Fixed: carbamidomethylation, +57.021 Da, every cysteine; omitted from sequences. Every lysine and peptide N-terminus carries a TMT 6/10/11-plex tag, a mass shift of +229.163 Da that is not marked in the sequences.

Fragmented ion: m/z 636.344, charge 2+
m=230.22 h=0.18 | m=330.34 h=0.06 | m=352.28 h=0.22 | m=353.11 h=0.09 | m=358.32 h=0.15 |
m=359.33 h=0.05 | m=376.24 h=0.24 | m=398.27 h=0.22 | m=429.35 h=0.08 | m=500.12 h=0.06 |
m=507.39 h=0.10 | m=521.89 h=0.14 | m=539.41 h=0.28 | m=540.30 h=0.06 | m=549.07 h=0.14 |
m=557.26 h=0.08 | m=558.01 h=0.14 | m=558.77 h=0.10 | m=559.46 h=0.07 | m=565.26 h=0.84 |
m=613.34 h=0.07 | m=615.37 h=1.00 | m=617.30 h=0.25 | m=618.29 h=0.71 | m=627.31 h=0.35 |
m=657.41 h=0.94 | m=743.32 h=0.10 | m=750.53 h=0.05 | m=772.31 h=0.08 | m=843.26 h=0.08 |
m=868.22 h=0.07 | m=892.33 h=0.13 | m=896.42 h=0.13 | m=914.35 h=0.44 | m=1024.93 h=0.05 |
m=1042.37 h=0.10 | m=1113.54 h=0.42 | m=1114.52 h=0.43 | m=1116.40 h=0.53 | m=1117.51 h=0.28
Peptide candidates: none found

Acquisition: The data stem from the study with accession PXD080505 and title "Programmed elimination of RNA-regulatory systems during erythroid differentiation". The study's record names Homo sapiens and Mus musculus. The sample was digested using trypsin. Fragmented using CID. The fragment scans are low resolution (about ±0.5 m/z).